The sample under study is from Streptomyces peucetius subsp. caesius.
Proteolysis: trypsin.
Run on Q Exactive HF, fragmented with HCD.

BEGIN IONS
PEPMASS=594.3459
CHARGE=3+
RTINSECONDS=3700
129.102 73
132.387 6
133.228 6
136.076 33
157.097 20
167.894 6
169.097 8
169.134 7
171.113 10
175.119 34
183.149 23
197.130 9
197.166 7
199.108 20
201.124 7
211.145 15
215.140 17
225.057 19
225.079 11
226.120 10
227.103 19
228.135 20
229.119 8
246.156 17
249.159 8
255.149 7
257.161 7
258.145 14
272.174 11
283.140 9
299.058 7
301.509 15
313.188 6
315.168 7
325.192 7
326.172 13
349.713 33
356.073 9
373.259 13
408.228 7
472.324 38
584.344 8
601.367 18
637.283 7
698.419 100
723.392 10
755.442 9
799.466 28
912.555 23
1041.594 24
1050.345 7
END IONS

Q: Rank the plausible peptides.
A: GVSGILNVEITPEVVVR
Confidence: very high, 99%

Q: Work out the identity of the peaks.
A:
* 129.102 = a2
* 157.097 = b2
* 171.113 = internal GI
* 175.119 = y1
* 197.130 = internal IT-H2O
* 199.108 = internal TP
* 201.124 = internal VE-CO
* 215.140 = internal IT
* 226.120 = b3-H2O
* 227.103 = internal PE
* 228.135 = internal LN
* 229.119 = internal VE
* 257.161 = y2-NH3
* 258.145 = internal SGI
* 283.140 = b4-H2O
* 326.172 = internal PEV
* 349.713 = y6^2+
* 373.259 = y3
* 472.324 = y4
* 584.344 = y5-NH3
* 601.367 = y5
* 698.419 = y6
* 799.466 = y7
* 912.555 = y8
* 1041.594 = y9

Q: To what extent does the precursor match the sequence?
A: The error is +3.6 ppm, given a calculated m/z of 594.3438.

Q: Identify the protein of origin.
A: Mannose-1-phosphate guanyltransferase (OGH68_05600, A0ABY6IHB4), residues 127 to 143.